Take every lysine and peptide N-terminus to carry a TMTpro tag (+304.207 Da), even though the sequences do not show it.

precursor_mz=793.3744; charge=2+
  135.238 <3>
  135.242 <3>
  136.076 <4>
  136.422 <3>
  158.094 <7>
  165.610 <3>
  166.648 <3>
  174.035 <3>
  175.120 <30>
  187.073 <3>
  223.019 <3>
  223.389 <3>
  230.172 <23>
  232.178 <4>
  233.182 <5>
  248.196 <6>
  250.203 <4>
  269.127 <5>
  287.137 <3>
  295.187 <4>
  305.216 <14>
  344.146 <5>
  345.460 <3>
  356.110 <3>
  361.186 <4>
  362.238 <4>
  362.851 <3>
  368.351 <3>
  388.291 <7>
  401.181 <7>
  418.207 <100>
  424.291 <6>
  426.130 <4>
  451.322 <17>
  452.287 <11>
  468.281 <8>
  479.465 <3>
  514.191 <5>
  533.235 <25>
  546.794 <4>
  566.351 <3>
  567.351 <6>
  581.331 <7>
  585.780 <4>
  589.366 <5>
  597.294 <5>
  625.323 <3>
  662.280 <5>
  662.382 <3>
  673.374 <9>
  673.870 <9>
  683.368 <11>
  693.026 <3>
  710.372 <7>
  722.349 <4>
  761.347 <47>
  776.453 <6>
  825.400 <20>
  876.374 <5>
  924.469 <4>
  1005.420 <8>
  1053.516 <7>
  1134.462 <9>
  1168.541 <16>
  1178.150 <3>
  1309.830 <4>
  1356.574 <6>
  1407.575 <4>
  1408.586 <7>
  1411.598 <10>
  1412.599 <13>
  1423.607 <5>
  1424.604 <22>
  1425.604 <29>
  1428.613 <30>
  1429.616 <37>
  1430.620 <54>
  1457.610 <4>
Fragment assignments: [(175.12, "y1+ +R"), (361.19, "y3+ +GE"), (418.21, "y4+ +G"), (533.24, "y5+ +D"), (662.28, "y6+ +E"), (761.35, "y7+ +V"), (876.37, "y8+ +D"), (1005.42, "y9+ +E"), (1134.46, "y10+ +E"), (452.29, "b1+ +F"), (581.33, "b2+ +E"), (710.37, "b3+ +E"), (825.40, "b4+ +D"), (924.47, "b5+ +V"), (1053.52, "b6+ +E"), (1168.54, "b7+ +D"), (158.09, "y1-NH3+"), (287.14, "y2-NH3+"), (401.18, "y4-NH3+"), (424.29, "a1+"), (187.07, "int GE"), (344.15, "int EDV"), (305.22, "cleaved tag")]
Top hit: FEEDVEDGGER
P(correct): 0.99
PTMs: only the fixed ones; Elemental formula: C60[13C]7H101N15[15N]2O27; Mass error: +7.2 ppm; Matched intensity: 44%; Bond coverage: 9 of 10; Precursor neutral mass: 1584.734 Da; Order not shown by the fragments: G9-E10

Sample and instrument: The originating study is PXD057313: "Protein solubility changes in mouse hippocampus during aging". Organism of origin: Mus musculus. The sample: run type: fraction series; material: hippocampus; fraction: 8. Digestion enzyme: trypsin. Fragmentation by HCD; spectra measured on Orbitrap Exploris 480.